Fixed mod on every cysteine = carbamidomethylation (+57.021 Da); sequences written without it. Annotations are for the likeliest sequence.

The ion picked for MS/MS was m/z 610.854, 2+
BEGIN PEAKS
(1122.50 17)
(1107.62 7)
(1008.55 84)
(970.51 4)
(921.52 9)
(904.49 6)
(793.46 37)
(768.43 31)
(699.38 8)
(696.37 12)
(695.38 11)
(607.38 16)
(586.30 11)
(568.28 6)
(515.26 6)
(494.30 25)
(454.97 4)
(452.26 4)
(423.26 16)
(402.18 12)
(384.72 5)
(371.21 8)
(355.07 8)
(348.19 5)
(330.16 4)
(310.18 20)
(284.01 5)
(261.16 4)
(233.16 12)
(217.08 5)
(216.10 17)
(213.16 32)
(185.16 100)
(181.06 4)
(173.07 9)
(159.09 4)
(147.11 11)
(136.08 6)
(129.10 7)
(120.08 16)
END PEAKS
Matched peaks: 129.10: y(1)-18; 136.08: imm. Y; 147.11: y(1); 159.09: imm. W; 185.16: a(2); 213.16: b(2); 216.10: int. SQ; 310.18: y(2); 348.19: int. ALY; 371.21: int. WIA; 402.18: int. SQW; 423.26: y(3); 494.30: y(4); 515.26: int. SQWI; 607.38: y(5); 793.46: y(6); 904.49: y(7)-17; 921.52: y(7); 1008.55: y(8); 1107.62: y(9)
Call: LVSQWIALYK (prob. 0.99)
Modified residues: none | Molecular formula: C60H93N13O14 | Share of listed intensity explained: 70% | Protein: Rap guanine nucleotide exchange factor 5 (RAPGEF5, Q92565) | Location: 150-159 | Taxon: Homo sapiens | Order not shown by the fragments: none

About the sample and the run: Source organism: Homo sapiens. Fragmentation by HCD.